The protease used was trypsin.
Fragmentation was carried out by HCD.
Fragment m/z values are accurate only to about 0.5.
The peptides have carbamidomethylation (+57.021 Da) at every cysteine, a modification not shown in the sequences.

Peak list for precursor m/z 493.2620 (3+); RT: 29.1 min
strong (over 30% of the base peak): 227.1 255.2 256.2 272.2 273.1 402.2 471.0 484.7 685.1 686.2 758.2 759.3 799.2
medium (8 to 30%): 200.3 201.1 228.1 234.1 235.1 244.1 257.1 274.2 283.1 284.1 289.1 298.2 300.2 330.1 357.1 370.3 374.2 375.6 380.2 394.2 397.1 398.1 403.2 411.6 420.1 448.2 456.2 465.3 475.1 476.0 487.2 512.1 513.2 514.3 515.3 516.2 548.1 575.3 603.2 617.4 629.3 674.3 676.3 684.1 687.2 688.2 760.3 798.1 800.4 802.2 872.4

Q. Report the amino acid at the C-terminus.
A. Arginine, R.

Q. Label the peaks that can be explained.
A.
402.2 → b(7)++ or y(4)-H2O+
603.2 → b(5)+
289.1 → y(3)+
420.1 → y(4)+
456.2 → b(4)+
674.3 → b(6)+
676.3 → y(6)+
548.1 → y(5)+

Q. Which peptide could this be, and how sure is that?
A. RLVSFAQQQMGGR 95%

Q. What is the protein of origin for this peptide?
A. Small, acid-soluble spore protein B (sspB, P04832), residues 53 to 65.

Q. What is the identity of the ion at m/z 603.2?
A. What appears at m/z 603.2 is b(5)+, namely the first 5 residues (RLVSF), charge 1+.